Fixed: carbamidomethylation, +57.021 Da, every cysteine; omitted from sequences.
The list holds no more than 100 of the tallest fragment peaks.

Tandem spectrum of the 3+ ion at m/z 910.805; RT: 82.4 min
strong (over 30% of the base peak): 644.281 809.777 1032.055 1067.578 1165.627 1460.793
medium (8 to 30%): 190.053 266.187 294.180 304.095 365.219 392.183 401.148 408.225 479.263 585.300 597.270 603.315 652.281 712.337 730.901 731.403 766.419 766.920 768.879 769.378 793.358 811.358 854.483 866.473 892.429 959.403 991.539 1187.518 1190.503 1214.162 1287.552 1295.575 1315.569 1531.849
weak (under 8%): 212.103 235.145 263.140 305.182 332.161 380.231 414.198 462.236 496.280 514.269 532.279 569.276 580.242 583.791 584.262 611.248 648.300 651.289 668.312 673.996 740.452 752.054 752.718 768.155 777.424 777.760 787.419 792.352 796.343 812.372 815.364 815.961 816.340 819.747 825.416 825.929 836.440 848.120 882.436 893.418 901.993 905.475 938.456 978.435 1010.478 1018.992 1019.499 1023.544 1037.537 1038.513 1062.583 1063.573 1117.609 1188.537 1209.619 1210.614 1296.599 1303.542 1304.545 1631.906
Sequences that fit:
* (+42.01)-M(+15.99)NPPVAPYATVAPSTLAHPQAQALAR (very strong, 99%)
PTMs: acetylation on the N-terminus and oxidation on M1
Bonds covered: 13 of 25
Neutral mass: 2729.393 Da
Annotated peaks: 854.483: y8+, 991.539: y9+, 496.280: y9++, 1062.583: y10+, 1460.793: y14+, 730.901: y14++, 1531.849: y15+, 766.419: y15++, 815.961: y16++, 866.473: y17++, 901.993: y18++, 1032.055: y20++, 1067.578: y21++, 1165.627: y23++, 777.424: y23+++, 1214.162: y24++, 809.777: y24+++, 190.053: b1+, 304.095: b2+, 401.148: b3+, 597.270: b5+, 668.312: b6+, 1023.544: y20-NH3++, 580.242: b5-NH3+, 651.289: b6-NH3+, 569.276: a5+, 294.180: internal PPV, 332.161: internal APY, 365.219: internal PPVA, 408.225: internal NPPV, 532.279: internal PYATV, 603.315: internal PYATVA, 731.403: y14++ isotope, 766.920: y15++ isotope, 777.760: y23+++ isotope

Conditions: Origin (species): Homo sapiens. His10-SUMO-2 conjugates purified in one step under denaturing conditions, digested, and analysed by label-free LC-MS/MS on a Q Exactive. Experimental condition: strain: U2OS; extract: His10-SUMO-2 conjugate purification (denaturing). Acquired with HCD fragmentation.